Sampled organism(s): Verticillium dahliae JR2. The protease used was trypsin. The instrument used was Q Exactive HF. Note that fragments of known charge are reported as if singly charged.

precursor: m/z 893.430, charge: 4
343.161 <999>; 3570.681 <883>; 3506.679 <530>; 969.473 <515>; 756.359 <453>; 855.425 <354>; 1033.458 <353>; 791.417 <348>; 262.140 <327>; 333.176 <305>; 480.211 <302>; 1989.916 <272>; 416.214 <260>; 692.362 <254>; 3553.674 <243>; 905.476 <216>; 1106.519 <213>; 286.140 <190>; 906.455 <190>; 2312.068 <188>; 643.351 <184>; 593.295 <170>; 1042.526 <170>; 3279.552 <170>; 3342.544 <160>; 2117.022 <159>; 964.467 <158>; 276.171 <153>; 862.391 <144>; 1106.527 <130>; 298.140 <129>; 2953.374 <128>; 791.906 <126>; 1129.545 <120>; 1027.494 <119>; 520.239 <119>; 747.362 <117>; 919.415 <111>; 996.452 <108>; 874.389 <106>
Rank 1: (cam)-GIDFKEDGNILGHKLEYNYNSHNVYIM(ox)ADK
Match confidence: moderate
Next best: none in contention
Labelled peaks: b3 = 343.161, parent = 3570.681, y8 = 969.473, y6 = 756.359, y7 = 855.425, b9 = 1033.458, y2 = 262.140, y3 = 333.176, y4 = 480.211, y4-CH4SO = 416.214, y6-CH4SO = 692.362, y8-CH4SO = 905.476, y19 = 2312.068, y5 = 593.295, y9-CH4SO = 1042.526, y28-CH4SO = 3279.552, FK internal = 276.171, b7 = 862.391, y9 = 1106.527, y25 = 2953.374, DFKE internal = 520.239, b6 = 747.362, b8 = 919.415, y14²⁺ = 874.389